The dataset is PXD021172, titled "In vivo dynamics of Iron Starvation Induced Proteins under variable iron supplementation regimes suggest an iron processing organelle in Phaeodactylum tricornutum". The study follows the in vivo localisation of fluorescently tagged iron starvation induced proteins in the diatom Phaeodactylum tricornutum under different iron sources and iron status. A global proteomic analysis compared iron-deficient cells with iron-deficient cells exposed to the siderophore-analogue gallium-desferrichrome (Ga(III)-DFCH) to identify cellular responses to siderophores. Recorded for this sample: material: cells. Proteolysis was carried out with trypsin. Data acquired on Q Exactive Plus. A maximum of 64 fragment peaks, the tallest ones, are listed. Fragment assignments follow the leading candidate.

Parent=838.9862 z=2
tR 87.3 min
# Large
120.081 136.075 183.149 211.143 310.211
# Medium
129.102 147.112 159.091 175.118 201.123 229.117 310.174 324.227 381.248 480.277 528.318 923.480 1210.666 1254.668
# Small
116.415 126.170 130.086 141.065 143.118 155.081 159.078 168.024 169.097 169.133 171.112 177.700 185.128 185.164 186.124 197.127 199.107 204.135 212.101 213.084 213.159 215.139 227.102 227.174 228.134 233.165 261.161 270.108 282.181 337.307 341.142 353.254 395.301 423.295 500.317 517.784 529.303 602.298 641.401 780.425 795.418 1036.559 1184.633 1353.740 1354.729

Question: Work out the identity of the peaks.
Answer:
y1 147.11
y2 310.17
y4 480.28
y7 795.42
y8 923.48
y9 1036.56
y11 1254.67
y12 1353.74
b2 211.14
b3 324.23
b4 423.30
b6 641.40
y1-H2O 129.10
y1-NH3 130.09
a2 183.15
a4 395.30
internal-VA-CO 143.12
internal-VA 171.11
internal-LV-CO 185.16
internal-SI 201.12
internal-LV 213.16
internal-ID 229.12
internal-FI-CO 233.17
internal-FI 261.16
internal-PLV 310.21
internal-PLVA 381.25
internal-PLVAF 528.32
imm F 120.08
imm Y 136.08

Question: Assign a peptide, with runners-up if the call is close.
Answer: IPLVAFIQSIDAVYK
Confidence in the match: 99%
Other contenders: none found

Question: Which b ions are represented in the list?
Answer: b2, b3, b4 and b6.

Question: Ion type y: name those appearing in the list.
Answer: y1, y2, y4, y7, y8, y9, y11 and y12.

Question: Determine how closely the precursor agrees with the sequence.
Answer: The theoretical m/z is 838.9847, which gives an error of +1.8 ppm.

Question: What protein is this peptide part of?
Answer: Mechanosensitive ion channel MscS domain-containing protein (PHATRDRAFT_44310, B7FTN4), residues 642 to 656.